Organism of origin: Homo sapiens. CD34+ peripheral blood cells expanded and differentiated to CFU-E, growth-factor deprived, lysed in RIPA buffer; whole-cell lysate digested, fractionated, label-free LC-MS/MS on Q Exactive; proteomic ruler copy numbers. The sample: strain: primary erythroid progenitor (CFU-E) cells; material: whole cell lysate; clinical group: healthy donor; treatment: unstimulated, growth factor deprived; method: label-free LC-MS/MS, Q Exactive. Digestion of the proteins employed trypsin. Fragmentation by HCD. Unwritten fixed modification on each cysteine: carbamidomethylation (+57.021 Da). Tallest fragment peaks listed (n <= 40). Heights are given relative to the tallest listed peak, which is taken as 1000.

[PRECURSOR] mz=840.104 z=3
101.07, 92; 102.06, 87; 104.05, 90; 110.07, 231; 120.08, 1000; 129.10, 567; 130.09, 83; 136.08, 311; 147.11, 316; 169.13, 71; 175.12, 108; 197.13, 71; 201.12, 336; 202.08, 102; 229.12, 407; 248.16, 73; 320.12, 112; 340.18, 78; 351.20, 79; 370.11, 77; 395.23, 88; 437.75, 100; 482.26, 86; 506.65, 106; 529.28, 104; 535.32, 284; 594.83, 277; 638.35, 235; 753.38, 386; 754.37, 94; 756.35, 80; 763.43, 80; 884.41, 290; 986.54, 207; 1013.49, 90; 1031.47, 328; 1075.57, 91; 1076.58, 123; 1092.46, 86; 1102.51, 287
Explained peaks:
y1 +K: 147.11
y2 +T: 248.16
y3 +F: 395.23
y4 +S: 482.26
y6 +GV: 638.35
y7 +N[Deamidated]: 753.38
y8 +M: 884.41
y9 +F: 1031.47
y10 +A: 1102.51
b2 +DL: 229.12
b8: 763.43
y1-H2O: 129.10
y1-NH3: 130.09
y9-H2O: 1013.49
a2: 201.12
internal SN: 202.08
internal PLE: 340.18
internal PPGV: 351.20
internal PPGVAL: 535.32
immonium E: 102.06
immonium M: 104.05
immonium F: 120.08
Ranked matches:
1. DLPPGVALPLESNLAFMN[Deamidated]GVSFTK, probability 90%
Cleavages seen: 11 of 23 | Protein: Iron-sulfur cluster assembly factor IBA57, mitochondrial (IBA57, Q5T440) | Precursor neutral mass: 2517.290 Da